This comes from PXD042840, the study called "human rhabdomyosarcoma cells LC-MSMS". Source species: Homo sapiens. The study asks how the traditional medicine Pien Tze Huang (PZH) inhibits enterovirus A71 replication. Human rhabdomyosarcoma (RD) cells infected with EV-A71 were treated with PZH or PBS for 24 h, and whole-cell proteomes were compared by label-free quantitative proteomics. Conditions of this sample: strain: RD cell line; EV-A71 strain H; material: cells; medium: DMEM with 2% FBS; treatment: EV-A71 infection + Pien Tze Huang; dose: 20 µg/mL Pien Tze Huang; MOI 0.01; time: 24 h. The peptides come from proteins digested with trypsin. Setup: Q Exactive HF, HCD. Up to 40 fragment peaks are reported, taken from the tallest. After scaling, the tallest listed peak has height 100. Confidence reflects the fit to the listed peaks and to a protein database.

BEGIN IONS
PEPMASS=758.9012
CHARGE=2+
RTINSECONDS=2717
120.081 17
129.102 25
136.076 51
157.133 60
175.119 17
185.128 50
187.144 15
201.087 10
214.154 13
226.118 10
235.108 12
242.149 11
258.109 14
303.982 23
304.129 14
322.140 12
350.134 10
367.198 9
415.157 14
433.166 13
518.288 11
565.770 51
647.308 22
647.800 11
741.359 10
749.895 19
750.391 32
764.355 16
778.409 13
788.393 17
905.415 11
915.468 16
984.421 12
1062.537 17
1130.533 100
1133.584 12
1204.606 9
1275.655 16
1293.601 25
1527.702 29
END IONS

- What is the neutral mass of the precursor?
  Taking the proton mass 1.00728 off the m/z and then multiplying by 2 gives 1515.788 Da.

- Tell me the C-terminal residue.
  That is arginine (R).

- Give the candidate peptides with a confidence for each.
  QLAAAFHEEFVVR (prob. 99%)

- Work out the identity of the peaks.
  120.08 imm(F)
175.12 y1
214.15 a2
242.15 b2
367.20 b4-NH3
749.90 precursor-H2O²⁺
750.39 precursor-NH3²⁺
778.41 y6
915.47 y7
1062.54 y8
1133.58 y9
1204.61 y10
1275.66 y11